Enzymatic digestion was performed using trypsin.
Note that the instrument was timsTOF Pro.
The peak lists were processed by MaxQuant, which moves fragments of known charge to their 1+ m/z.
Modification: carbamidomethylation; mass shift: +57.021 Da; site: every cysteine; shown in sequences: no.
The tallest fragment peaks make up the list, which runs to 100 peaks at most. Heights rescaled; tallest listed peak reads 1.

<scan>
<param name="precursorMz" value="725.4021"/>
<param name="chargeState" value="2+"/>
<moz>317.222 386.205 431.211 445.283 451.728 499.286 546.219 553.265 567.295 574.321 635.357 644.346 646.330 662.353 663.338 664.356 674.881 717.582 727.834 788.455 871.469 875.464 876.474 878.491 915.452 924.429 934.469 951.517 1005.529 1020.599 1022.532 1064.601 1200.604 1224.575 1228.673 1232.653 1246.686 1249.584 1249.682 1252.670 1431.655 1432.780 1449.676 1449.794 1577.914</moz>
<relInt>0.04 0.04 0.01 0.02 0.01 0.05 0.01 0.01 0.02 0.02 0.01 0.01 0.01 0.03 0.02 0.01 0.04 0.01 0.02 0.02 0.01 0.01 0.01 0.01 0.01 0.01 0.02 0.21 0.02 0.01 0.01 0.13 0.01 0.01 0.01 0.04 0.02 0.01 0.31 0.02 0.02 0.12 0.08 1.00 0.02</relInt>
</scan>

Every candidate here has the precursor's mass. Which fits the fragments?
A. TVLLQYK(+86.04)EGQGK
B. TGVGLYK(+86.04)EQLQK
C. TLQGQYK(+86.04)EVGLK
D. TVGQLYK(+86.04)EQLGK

The answer is D.

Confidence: 90%
Ions assigned: {"1449.794": "precursor", "1249.682": "y10", "951.517": "y7", "1064.601": "y8", "499.286": "b5", "386.205": "b4", "317.222": "y3", "674.881": "y11++", "1232.653": "y10-NH3", "662.353": "b6", "445.283": "y4", "1005.529": "b8", "574.321": "y5", "788.455": "y6", "567.295": "b9++", "644.346": "b6-H2O"}